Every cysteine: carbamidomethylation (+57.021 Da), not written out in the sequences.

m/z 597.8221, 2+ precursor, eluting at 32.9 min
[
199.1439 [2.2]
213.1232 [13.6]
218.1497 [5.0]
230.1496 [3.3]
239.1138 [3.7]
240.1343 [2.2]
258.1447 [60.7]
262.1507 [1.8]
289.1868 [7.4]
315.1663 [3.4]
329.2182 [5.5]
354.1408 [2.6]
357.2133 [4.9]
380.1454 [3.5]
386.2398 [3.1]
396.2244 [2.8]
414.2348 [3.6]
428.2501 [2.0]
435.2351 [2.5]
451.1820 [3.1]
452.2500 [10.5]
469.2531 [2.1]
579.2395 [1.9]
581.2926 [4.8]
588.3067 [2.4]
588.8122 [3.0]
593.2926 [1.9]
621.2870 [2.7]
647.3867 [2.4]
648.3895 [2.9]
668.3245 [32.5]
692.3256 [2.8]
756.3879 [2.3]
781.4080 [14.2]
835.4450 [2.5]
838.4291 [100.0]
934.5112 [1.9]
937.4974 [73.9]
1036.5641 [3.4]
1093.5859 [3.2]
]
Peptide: TGVVGISEYAAK
ID confidence: high, 99%
Also possible: nothing close
Theoretical neutral mass: 1193.6292 Da
Measured neutral mass: 1193.630 Da
Order taken from the database: A11-K12
Assigned peaks: 838.4291 -> y8, 937.4974 -> y9, 258.1447 -> b3, 668.3245 -> y6, 781.4080 -> y7, 452.2500 -> y4, 289.1868 -> y3, 329.2182 -> a4, 218.1497 -> y2, 357.2133 -> b4, 581.2926 -> y5, 414.2348 -> b5, 380.1454 -> int. SEY, 1036.5641 -> y10, 230.1496 -> a3, 1093.5859 -> y11, 386.2398 -> a5, 451.1820 -> int. SEYA, 588.8122 -> precursor-H2O^2, 396.2244 -> b5-H2O, 240.1343 -> b3-H2O, 199.1439 -> int. VV, 469.2531 -> y9^2

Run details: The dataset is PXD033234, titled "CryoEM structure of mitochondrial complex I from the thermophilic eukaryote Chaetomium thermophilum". The sample was obtained from Thermochaetoides thermophila. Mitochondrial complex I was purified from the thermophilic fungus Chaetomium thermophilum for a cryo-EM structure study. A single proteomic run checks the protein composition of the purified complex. Sample details: material: purified mitochondrial complex I. Enzyme used for proteolysis: trypsin. Peptides were fragmented with HCD and the spectra were recorded on Orbitrap Fusion Lumos.